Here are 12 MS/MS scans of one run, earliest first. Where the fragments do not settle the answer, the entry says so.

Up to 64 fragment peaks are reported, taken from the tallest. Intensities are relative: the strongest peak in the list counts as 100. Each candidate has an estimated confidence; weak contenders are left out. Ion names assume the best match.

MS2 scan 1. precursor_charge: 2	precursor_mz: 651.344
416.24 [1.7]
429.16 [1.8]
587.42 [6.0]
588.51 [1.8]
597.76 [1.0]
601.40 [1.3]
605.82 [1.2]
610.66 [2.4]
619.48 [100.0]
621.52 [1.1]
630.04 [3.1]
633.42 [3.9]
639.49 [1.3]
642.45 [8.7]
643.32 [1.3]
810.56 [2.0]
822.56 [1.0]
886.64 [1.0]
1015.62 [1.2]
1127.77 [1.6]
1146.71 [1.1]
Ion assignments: 642.45 p-H2O++
Candidate sequences:
1. (+229.16)-GETALHM(+15.99)AAR (highly likely)
Modifications: a TMT 6/10/11-plex tag on the N-terminus and oxidation on M7
Backbone bonds with an ion: 0 of 9
Order taken from the database: G1-R10

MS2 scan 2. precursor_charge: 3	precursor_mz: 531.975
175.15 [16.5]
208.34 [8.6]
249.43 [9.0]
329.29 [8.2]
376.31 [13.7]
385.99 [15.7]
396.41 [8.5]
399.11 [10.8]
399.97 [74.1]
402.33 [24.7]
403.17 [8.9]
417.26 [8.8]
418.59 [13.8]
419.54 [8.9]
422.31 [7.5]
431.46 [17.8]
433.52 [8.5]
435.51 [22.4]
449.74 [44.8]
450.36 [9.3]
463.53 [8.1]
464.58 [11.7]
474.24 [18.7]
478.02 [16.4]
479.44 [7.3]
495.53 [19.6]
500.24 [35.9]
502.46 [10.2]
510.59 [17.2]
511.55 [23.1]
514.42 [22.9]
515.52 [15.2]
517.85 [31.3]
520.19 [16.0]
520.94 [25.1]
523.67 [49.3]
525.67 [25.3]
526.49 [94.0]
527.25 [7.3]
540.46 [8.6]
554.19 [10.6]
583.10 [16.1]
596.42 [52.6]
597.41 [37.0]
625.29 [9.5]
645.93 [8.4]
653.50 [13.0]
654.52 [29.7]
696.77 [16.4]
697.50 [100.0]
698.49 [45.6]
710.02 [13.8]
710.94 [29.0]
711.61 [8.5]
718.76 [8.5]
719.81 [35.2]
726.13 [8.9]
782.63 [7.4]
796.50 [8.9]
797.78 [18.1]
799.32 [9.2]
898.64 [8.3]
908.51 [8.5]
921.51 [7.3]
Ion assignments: 175.15 y1+, 399.11 y8++, 399.97 b5++, 402.33 y4+, 403.17 y4+ isotope, 449.74 b6++, 500.24 b7++, 514.42 a3+, 596.42 y6+, 653.50 b4-NH3+, 697.50 y7+, 698.49 y7+ isotope, 796.50 y8+
Candidate sequences:
1. (+229.16)-RGVQQVTGHGGLR (almost certain)
Modifications: a TMT 6/10/11-plex tag on the N-terminus
Backbone bonds with an ion: 5 of 12
Order taken from the database: R1-Q5, G8-H9, G10-L12

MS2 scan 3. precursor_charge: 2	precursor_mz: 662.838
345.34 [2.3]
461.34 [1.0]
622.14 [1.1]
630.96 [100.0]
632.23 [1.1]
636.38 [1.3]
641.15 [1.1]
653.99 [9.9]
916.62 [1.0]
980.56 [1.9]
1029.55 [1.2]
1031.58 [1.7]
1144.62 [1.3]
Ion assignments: 345.34 b1+, 461.34 y4+, 653.99 p-H2O++, 1031.58 b8-H2O+
Candidate sequences:
1. (+229.16)-DTM(+15.99)ASIGQTR (about even)

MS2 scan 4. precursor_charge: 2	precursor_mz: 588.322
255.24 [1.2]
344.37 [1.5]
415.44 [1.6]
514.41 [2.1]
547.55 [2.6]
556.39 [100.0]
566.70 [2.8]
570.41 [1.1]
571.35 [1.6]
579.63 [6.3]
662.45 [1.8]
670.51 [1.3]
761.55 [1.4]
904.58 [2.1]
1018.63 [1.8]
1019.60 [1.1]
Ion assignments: 514.41 b3+, 579.63 p-H2O++, 670.51 b5+, 904.58 b7+
Candidate sequences:
1. (+229.16)-NAVGVSM(+15.99)PR (highly likely)
Modifications: a TMT 6/10/11-plex tag on the N-terminus and oxidation on M7
Backbone bonds with an ion: 3 of 8
Order taken from the database: N1-V3, G4-V5, S6-M7, P8-R9

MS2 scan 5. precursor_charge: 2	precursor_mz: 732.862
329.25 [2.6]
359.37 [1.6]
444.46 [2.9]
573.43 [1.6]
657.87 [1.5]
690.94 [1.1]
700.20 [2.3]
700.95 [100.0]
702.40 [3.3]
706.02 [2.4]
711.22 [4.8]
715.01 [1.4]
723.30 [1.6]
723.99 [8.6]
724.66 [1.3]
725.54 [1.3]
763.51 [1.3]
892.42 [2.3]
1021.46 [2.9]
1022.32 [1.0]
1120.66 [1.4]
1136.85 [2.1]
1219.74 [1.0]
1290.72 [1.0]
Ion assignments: 359.37 b1+, 444.46 y4+, 702.40 y6+, 723.99 p-H2O++, 763.51 b4+, 892.42 b5+, 1021.46 b6+, 1022.32 b6+ isotope, 1120.66 b7+, 1219.74 b8+, 1290.72 b9+
Candidate sequences:
1. (+229.16)-EQM(+15.99)EEEVVAR (highly likely)
Modifications: a TMT 6/10/11-plex tag on the N-terminus and oxidation on M3
Backbone bonds with an ion: 7 of 9
Order taken from the database: Q2-E4

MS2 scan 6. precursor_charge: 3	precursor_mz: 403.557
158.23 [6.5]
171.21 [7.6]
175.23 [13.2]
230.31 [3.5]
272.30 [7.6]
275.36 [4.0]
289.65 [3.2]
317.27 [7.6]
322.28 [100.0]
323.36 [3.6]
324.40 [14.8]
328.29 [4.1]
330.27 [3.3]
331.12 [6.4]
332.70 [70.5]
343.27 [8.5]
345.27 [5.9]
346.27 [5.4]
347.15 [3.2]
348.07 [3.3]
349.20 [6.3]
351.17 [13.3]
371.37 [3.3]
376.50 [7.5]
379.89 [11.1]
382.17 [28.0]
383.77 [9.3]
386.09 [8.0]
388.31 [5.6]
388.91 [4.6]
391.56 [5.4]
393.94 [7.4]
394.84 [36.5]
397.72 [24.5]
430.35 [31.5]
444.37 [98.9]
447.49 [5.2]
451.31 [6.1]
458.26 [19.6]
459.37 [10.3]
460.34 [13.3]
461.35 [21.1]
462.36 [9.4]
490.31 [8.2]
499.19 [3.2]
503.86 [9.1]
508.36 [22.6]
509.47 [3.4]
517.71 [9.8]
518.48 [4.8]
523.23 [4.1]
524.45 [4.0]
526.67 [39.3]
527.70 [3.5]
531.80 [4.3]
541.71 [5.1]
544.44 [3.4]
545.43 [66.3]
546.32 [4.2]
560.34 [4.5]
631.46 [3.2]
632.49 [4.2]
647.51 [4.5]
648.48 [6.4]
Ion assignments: 158.23 y1-NH3+, 175.23 y1+, 317.27 b1+, 322.28 y2+, 332.70 y5++, 351.17 b4++, 379.89 b5++, 397.72 p-H2O+++, 430.35 b2+, 444.37 b6++, 451.31 y3+, 490.31 y4-H2O+, 508.36 y4+, 509.47 y4+ isotope, 545.43 b3+, 546.32 b3+ isotope
Candidate sequences:
1. (+229.16)-SLDRGEFR (almost certain)
Modifications: a TMT 6/10/11-plex tag on the N-terminus
Backbone bonds with an ion: 7 of 7
Order taken from the database: none

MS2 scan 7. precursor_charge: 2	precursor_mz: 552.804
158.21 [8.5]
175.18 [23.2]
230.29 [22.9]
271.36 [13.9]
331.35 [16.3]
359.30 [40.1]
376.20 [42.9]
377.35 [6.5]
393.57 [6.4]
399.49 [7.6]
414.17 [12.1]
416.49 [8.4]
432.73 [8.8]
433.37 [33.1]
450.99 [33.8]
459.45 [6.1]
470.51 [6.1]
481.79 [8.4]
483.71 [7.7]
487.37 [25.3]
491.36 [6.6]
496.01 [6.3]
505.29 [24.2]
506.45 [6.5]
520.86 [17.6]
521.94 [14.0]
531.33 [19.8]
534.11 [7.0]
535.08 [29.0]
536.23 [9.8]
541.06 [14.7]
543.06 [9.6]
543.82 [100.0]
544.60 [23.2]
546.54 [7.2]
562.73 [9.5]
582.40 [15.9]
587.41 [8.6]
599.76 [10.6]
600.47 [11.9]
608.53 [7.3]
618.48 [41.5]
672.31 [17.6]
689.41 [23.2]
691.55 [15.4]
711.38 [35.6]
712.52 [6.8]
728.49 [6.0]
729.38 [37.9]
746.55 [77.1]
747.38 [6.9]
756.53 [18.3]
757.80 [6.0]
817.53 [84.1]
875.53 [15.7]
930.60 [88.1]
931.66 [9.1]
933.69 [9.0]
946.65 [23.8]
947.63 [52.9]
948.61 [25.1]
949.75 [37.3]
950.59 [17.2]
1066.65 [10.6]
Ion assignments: 158.21 y1-NH3+, 175.18 y1+, 271.36 y2-NH3+, 331.35 a1+, 359.30 y3+ or b1+, 416.49 y4+, 459.45 a2+, 487.37 b2+ or y5+, 543.82 p-H2O++, 600.47 b3-H2O+ or y6-H2O+, 618.48 y6+, 689.41 b4+, 746.55 y7+, 747.38 y7+ isotope, 817.53 b6+, 930.60 b7+, 931.66 b7+ isotope
Candidate sequences:
1. (+229.16)-EQMAGALR (highly likely)
Modifications: a TMT 6/10/11-plex tag on the N-terminus
Backbone bonds with an ion: 5 of 7
Order taken from the database: M3-A4, G5-A6

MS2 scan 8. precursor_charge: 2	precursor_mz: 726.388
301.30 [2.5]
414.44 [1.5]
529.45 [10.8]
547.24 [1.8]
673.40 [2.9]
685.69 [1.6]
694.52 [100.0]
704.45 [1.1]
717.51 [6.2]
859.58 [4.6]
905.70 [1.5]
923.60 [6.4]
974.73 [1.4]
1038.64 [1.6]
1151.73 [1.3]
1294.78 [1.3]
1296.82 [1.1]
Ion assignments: 301.30 b1+, 414.44 b2+, 529.45 b3+, 717.51 p-H2O++, 859.58 b6-H2O+, 923.60 y8+, 1038.64 y9+, 1151.73 y10+
Candidate sequences:
1. (+229.16)-AIDM(+15.99)SNVTLSR (highly likely)
Modifications: a TMT 6/10/11-plex tag on the N-terminus and oxidation on M4
Backbone bonds with an ion: 3 of 10
Order taken from the database: M4-R11

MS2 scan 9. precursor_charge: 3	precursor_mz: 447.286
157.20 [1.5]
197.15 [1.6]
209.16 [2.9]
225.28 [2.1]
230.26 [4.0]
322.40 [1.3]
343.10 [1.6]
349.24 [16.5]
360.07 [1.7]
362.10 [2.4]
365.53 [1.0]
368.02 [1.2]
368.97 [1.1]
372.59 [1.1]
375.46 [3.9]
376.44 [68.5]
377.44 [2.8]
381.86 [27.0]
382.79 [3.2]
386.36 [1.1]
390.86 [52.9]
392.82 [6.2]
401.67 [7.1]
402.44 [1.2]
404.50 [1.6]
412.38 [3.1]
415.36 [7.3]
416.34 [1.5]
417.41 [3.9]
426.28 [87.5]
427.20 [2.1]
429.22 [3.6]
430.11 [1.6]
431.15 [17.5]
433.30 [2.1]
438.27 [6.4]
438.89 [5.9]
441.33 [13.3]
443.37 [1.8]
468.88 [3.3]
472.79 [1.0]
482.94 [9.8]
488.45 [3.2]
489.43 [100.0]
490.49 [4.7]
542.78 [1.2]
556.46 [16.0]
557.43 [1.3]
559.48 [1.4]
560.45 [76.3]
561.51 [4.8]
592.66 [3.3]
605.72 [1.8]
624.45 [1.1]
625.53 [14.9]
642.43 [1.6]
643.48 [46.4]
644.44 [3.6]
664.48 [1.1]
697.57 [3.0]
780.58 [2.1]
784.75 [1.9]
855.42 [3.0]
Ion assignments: 349.24 y4++, 376.44 y1+, 377.44 y1+ isotope, 381.86 b5-H2O++, 390.86 b5++, 392.82 y5++, 415.36 a2+, 426.28 b6++, 441.33 p-H2O+++, 482.94 b7++, 489.43 y2+, 490.49 y2+ isotope, 556.46 b3+, 557.43 b3+ isotope, 560.45 y3+, 561.51 y3+ isotope, 625.53 b4-H2O+, 643.48 b4+, 644.44 b4+ isotope, 697.57 y4+, 780.58 b5+
Candidate sequences:
1. (+229.16)-NVLSHAIK(+229.16) (almost certain)
Modifications: a TMT 6/10/11-plex tag on the N-terminus and a TMT 6/10/11-plex tag on K8
Backbone bonds with an ion: 5 of 7
Order taken from the database: N1-L3

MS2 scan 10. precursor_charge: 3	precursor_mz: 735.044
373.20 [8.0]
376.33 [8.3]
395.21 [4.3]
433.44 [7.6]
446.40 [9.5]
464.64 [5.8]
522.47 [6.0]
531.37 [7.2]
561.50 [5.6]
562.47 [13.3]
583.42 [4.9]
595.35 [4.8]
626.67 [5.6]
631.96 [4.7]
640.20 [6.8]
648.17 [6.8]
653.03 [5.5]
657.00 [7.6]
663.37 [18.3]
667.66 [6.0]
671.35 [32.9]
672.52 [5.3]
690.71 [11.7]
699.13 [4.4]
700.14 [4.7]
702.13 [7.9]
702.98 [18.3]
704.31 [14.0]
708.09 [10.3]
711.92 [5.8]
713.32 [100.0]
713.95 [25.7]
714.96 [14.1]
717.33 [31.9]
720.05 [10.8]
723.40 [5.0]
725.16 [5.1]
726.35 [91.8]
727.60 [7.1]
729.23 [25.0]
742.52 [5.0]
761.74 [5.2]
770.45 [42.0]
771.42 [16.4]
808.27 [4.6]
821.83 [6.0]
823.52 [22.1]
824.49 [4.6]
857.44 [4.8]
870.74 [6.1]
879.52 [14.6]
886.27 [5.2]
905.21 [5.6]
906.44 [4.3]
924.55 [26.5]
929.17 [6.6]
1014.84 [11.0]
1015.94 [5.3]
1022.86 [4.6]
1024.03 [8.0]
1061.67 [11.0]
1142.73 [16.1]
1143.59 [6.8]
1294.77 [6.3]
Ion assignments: 376.33 y1+, 433.44 y2+, 446.40 b2+, 531.37 y7++, 562.47 y3+, 595.35 y8++, 663.37 y4+, 671.35 b4+, 672.52 b4+ isotope, 690.71 b10++, 717.33 y10++, 729.23 p-H2O+++, 742.52 a5+, 770.45 b5+, 771.42 b5+ isotope, 823.52 y5+, 824.49 y5+ isotope, 879.52 y13++, 924.55 y6+, 1061.67 y7+, 1142.73 b8+, 1143.59 b8+ isotope
Candidate sequences:
1. (+229.16)-SEPQVPFQHTC(+57.02)TEGK(+229.16) (almost certain)
Modifications: a TMT 6/10/11-plex tag on the N-terminus, carbamidomethylation on C11 and a TMT 6/10/11-plex tag on K15
Backbone bonds with an ion: 11 of 14
Order taken from the database: S1-E2, P3-Q4, P6-F7

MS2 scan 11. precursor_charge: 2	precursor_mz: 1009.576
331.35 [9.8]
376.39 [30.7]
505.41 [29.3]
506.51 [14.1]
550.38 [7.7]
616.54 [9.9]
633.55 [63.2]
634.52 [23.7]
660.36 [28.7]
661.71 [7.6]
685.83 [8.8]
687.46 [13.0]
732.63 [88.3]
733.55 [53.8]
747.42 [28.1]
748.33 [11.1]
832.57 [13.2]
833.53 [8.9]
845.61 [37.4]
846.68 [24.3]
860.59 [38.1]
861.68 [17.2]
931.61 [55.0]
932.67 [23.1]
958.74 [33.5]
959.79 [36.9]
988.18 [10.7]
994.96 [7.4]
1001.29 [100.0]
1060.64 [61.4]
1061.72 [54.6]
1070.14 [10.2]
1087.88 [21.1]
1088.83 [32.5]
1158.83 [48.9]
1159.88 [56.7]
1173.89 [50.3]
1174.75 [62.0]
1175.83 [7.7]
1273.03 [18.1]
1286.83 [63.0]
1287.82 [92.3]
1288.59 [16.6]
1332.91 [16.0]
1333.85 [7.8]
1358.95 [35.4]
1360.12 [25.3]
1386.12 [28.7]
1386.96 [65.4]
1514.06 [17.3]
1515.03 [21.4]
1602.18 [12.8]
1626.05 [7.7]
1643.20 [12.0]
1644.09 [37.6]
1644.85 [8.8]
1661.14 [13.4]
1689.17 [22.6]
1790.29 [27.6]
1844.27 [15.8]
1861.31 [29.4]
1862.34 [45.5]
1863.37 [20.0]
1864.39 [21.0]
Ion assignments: 331.35 b1+, 376.39 y1+, 505.41 y2+, 616.54 y3-NH3+, 633.55 y3+, 634.52 y3+ isotope, 660.36 b5+, 732.63 y4+, 733.55 y4+ isotope, 747.42 b6+, 748.33 b6+ isotope, 832.57 a7+, 845.61 y5+, 846.68 y5+ isotope, 860.59 b7+, 861.68 b7+ isotope, 931.61 b8+, 932.67 b8+ isotope, 958.74 y6+, 1060.64 b9+, 1087.88 y7+, 1158.83 y8+, 1173.89 b10+, 1286.83 b11+, 1358.95 y10+, 1360.12 y10+ isotope, 1514.06 b13+, 1626.05 b14-NH3+
Candidate sequences:
1. (+229.16)-TSGGQSLAELIVQEK(+229.16) (almost certain)
Modifications: a TMT 6/10/11-plex tag on the N-terminus and a TMT 6/10/11-plex tag on K15
Backbone bonds with an ion: 11 of 14
Order taken from the database: S2-Q5

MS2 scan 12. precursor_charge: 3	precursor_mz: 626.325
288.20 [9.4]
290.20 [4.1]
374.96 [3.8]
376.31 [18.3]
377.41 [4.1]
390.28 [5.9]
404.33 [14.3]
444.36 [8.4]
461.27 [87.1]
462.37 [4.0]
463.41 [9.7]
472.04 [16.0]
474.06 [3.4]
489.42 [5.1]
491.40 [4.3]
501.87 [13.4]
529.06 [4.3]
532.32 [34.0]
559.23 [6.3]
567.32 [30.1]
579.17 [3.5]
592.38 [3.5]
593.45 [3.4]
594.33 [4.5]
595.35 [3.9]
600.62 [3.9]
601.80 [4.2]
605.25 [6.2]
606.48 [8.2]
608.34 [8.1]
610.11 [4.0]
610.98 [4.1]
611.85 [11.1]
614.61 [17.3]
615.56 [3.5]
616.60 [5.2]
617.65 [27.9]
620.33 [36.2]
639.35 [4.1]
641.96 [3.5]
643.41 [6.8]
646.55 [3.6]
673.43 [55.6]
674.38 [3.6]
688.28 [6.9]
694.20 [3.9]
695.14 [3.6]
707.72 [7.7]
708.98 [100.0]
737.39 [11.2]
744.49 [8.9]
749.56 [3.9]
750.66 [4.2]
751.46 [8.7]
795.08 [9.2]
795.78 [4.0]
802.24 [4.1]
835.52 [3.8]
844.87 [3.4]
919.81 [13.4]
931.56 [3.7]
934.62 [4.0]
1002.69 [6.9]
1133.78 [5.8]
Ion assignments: 290.20 y2+, 404.33 y3+, 461.27 y4+, 462.37 y4+ isotope, 474.06 y9++, 501.87 b8++, 532.32 y5+, 567.32 b9++, 616.60 y12++, 620.33 p-H2O+++, 646.55 b4+, 673.43 b11++, 708.98 b12++, 737.39 b13++, 744.49 y7+, 931.56 b7+, 1002.69 b8+, 1133.78 b9+
Candidate sequences:
1. (+229.16)-SELSDGIAMLVAGNDR (almost certain)
Modifications: a TMT 6/10/11-plex tag on the N-terminus
Backbone bonds with an ion: 8 of 15
Order taken from the database: S1-S4, D5-I7, L10-V11, D15-R16

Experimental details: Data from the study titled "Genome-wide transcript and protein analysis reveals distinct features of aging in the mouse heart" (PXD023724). The sample analysed here came from Mus musculus. Cross-sectional aging study of hearts from genetically diverse Diversity Outbred mice at 6, 12 and 18 months of age, combining transcriptome and TMT proteome data to find age-related changes and genetic loci modulating them. Ten mice of mixed age and sex were labelled per TMT 10-plex batch, and each batch was fractionated. Whole hearts lysed in SDS buffer, reduced/alkylated, methanol/chloroform precipitated, Lys-C/trypsin digested, TMT 10-plex labelled, basic reversed-phase fractionated into 24 fractions, LC-MS/MS on Orbitrap Fusion. Sample details: strain: Diversity Outbred; material: heart; mixed in run: 10 mice of ages 6, 12 and 18 months, both sexes. The digest was prepared with trypsin. Data were collected with CID fragmentation on Orbitrap Fusion. Fragment masses are of low resolution, good to about 0.5 m/z.